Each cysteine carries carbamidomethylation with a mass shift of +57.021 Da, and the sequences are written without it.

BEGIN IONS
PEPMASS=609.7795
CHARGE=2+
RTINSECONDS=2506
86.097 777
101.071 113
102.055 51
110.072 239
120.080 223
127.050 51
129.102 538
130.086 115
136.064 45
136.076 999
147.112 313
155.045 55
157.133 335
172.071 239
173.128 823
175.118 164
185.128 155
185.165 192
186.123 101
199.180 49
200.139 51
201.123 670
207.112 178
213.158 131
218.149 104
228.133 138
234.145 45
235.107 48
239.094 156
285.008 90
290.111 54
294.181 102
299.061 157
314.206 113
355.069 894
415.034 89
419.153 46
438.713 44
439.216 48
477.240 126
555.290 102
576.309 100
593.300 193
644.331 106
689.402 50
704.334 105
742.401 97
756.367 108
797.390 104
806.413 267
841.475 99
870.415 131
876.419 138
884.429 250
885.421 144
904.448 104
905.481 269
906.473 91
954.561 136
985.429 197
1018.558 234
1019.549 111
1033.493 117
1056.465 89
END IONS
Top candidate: GNYSNQNFFK (confidence 0.99)
Precursor mass error: -1.7 ppm
Share of listed intensity explained: 26%
Bonds covered: 6 of 9
Species: Nasonia vitripennis
Precursor neutral mass: 1217.544 Da
Order not shown by the fragments: G1-N2, N5-Q6, N7-F8
Fragment annotation:
| m/z | ion |
|---|---|
| 147.112 | y1 +K |
| 294.181 | y2 +F |
| 555.290 | y4 +NF |
| 797.390 | y6 +NQ |
| 884.429 | y7 +S |
| 172.071 | b2 +GN |
| 129.102 | y1-H2O |
| 130.086 | y1-NH3 |
| 155.045 | b2-NH3 |
| 101.071 | imm(Q) |
| 120.080 | imm(F) |
| 136.076 | imm(Y) |
Further peaks fit a co-eluting peptide: YADNYEFAAR [z=2] - y1 175.118, b2 235.107, y5 593.300, y6 756.367, y8 985.429, y9 1056.465

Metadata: Species sampled: Nasonia vitripennis. The peptides come from proteins digested with trypsin. The measurements were made on Q Exactive HF.